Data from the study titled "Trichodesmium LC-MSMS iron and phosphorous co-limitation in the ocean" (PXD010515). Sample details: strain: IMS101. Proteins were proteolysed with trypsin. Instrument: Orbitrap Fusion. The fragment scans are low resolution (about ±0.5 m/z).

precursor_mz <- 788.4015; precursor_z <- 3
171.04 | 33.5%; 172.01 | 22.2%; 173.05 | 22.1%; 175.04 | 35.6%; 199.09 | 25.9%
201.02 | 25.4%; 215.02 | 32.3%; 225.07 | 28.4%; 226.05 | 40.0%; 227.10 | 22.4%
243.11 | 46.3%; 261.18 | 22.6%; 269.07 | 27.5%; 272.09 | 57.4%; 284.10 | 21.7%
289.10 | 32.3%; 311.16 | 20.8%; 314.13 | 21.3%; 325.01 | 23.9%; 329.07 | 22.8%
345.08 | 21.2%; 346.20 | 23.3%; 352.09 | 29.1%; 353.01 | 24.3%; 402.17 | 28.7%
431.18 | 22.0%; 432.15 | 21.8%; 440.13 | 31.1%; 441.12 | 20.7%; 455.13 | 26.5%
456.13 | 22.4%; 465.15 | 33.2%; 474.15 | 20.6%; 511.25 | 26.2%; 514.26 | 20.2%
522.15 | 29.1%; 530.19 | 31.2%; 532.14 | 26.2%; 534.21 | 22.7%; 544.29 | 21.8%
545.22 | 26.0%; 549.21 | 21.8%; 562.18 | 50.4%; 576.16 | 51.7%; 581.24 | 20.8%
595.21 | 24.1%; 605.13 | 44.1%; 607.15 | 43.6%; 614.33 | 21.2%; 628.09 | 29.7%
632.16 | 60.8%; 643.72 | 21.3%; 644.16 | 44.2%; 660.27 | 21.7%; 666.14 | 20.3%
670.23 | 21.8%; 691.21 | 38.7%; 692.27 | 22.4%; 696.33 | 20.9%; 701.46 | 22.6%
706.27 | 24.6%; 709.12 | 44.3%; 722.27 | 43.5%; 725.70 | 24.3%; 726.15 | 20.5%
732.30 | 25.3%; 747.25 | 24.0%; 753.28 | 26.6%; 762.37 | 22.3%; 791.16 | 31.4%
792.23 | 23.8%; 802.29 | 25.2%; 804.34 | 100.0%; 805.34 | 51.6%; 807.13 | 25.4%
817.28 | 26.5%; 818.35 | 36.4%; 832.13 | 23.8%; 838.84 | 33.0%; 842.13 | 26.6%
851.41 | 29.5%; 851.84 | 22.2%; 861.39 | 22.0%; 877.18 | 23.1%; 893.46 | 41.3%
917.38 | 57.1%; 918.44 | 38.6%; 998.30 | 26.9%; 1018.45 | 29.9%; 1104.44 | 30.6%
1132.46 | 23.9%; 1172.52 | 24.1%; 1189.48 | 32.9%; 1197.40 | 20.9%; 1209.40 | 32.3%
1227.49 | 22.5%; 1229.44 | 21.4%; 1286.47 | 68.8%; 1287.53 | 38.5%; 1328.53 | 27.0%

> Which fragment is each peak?
y1 = 175.04, b2-NH3 = 225.07, y2 = 289.10, b3 = 329.07, y5++ = 346.20, y3 = 402.17, b4-H2O = 474.15, y4 = 562.18, b5-NH3 = 576.16, y10++ = 595.21, y11++ = 644.16, y5 = 691.21, y5 isotope = 692.27, b6 = 706.27, y6 = 804.34, y6 isotope = 805.34, b7-H2O = 817.28, y7 = 917.38, y7 isotope = 918.44, y8 = 1018.45, y9 = 1132.46, y10-NH3 = 1172.52, y10 = 1189.48, y11 = 1286.47, y11 isotope = 1287.53

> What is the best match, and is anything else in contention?
IQSYTLEIEPGNTILEC(+57.02)LNR (prob. 99%)

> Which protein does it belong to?
Fumarate reductase iron-sulfur subunit (Tery_3726, Q10Y92), residues 18 to 37.

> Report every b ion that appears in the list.
b3 and b6.